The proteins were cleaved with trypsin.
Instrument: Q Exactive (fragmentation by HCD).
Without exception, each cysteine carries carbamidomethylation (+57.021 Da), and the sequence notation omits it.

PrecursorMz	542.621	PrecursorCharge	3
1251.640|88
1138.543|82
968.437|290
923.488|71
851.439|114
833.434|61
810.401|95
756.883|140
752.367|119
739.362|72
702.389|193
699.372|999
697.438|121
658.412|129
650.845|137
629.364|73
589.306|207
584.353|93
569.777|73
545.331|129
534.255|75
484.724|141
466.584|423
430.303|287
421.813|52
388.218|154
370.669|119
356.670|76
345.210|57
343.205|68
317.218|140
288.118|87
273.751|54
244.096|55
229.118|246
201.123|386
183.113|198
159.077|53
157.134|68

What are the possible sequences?
LDPERNNELDLGIK
Posterior probability: 0.99

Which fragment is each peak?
[(317.218, "y3"), (430.303, "y4"), (545.331, "y5"), (658.412, "y6"), (650.845, "y11^2+"), (699.372, "y12^2+"), (466.584, "y12^3+"), (756.883, "y13^2+"), (229.118, "b2"), (968.437, "b8"), (484.724, "b8^2+"), (201.123, "a2")]